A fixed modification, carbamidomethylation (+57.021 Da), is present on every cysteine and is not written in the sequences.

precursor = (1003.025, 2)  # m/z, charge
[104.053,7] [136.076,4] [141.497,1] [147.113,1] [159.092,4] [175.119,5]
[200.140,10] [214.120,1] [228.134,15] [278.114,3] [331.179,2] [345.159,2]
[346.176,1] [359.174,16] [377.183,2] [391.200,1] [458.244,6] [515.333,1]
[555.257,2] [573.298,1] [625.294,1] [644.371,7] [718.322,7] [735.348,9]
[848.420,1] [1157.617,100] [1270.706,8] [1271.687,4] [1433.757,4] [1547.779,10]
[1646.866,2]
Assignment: NLMVNYIPTTVDEVQLR (99%)
Modified residues: none | Matched intensity: 94% | Bond coverage: 9 of 16 | Neutral mass: 2004.035 Da | Residues the ladder does not order: N1-L2, P8-D12, V14-L16
Interpreted peaks:
mz,ion
175.119,y1
515.333,y4
644.371,y5
1157.617,y10
1270.706,y11
1433.757,y12
1547.779,y13
1646.866,y14
228.134,b2
359.174,b3
458.244,b4
735.348,b6
848.420,b7
555.257,b5-NH3
718.322,b6-NH3
200.140,a2
331.179,a3
214.120,int(VN)
278.114,int(NY)
345.159,int(MVN)
377.183,int(VNY)
391.200,int(NYI)
104.053,imm M
136.076,imm Y

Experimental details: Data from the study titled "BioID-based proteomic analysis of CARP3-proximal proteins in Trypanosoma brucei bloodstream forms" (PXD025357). The sample is from Trypanosoma brucei. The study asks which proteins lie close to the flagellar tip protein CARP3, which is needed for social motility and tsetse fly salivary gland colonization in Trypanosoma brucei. Sample details: material: cells; time: bloodstream form. Enzyme used for proteolysis: trypsin. Run on Q Exactive. Processing: isotope clusters collapsed and converted to charge 1; other peaks left as measured.